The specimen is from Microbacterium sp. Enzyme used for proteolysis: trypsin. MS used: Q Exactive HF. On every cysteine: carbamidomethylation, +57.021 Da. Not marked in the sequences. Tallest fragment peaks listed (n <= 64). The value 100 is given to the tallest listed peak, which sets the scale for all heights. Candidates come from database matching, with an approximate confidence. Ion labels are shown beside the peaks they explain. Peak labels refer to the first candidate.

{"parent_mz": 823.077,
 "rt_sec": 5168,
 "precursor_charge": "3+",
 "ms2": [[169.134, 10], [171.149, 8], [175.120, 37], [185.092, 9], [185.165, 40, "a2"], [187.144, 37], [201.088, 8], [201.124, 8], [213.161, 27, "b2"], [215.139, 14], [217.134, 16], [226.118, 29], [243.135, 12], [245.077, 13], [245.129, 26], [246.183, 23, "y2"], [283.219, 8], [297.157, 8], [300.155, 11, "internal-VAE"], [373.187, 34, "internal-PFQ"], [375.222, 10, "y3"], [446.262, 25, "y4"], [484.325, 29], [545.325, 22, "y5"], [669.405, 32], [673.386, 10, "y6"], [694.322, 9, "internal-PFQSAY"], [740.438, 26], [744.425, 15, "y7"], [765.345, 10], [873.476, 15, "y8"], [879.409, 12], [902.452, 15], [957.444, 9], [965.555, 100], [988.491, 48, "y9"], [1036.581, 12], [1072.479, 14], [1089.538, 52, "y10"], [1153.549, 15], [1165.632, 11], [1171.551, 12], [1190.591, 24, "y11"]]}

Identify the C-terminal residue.
K, lysine.

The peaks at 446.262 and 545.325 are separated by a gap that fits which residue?
Spacing 99.063 -> valine (V), residue mass 99.068.

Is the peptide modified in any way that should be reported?
None to report.

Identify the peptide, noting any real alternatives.
LVPFQSAYAGGWTTDEAQVAEVK, 0.99

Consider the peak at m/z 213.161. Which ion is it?
The identity of the m/z 213.161 peak is b2: the first 2 residues (LV), charge 1+.

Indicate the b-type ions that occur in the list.
b2.

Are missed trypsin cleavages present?
No missed cleavages.